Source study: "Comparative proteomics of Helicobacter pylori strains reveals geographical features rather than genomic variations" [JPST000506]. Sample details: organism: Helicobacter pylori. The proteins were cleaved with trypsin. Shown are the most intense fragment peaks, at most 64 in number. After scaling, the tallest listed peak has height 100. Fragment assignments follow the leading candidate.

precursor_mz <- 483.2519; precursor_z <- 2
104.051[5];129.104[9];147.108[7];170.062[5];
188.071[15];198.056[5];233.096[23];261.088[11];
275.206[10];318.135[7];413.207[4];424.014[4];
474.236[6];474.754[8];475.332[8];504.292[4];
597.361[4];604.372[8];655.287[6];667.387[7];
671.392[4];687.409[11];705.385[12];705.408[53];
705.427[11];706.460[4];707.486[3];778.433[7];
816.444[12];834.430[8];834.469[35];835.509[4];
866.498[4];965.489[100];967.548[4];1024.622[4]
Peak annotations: y2 +KK = 275.206, y4 +SL = 475.332, y5 +E = 604.372, y6 +T = 705.408, y7 +E = 834.469, b2 +ME = 261.088, y1-H2O = 129.104, y6-H2O = 687.409, y7-H2O = 816.444, a2 = 233.096, imm. M = 104.051
Sequence: METESLKK
Conf.: almost certain, 99%
Other candidates: none in contention
Mods: none
Formula: C40H72N10O15S
Calculated mass: 964.4899 Da
Bond coverage: 5 of 7
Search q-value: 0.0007
Observed mass: 964.489 Da
Residues the ladder does not order: S5-L6